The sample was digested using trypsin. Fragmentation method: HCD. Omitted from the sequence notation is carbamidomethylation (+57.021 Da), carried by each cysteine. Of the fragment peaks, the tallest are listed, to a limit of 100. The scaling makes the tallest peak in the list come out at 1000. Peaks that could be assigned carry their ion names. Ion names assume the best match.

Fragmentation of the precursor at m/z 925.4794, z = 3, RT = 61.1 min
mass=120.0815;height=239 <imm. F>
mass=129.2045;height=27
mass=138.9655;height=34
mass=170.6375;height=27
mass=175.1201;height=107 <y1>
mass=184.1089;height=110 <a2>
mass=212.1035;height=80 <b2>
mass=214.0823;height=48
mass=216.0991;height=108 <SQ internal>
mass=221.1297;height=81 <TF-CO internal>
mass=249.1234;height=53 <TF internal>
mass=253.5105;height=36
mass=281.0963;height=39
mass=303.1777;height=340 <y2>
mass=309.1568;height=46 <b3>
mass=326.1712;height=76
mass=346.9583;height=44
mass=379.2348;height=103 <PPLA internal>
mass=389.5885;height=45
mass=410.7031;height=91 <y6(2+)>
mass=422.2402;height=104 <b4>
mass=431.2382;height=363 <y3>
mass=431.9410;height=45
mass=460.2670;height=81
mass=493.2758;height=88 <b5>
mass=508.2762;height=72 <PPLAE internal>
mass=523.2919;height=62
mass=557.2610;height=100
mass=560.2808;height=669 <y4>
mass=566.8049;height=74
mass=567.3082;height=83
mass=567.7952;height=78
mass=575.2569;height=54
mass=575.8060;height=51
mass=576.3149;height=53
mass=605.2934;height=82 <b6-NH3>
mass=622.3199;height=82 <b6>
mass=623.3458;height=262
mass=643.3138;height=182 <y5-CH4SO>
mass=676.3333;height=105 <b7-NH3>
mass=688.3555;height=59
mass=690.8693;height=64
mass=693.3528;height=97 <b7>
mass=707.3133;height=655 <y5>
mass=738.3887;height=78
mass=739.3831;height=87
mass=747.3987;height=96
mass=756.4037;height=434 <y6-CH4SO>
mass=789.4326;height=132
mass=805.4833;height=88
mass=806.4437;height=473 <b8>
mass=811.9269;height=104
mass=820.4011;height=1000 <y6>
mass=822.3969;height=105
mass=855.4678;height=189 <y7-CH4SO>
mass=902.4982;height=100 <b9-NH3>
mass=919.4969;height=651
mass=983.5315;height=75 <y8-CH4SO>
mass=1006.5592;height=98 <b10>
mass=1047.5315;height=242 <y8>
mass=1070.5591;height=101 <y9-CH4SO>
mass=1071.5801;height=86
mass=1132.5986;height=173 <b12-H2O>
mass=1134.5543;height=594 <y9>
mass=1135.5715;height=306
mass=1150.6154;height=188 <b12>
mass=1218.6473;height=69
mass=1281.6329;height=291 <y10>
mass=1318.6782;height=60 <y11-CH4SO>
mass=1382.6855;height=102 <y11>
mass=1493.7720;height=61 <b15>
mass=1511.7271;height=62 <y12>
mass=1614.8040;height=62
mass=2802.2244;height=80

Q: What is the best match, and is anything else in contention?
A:
1. NPPLAEALLSGSLETFSQVLM(+15.99)EQQR (confidence 99%)

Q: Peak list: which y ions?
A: y1, y2, y3, y4, y5, y6, y8, y9, y10, y11 and y12.

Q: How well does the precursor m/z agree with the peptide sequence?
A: The computed m/z is 925.4725; the error is therefore +7.5 ppm.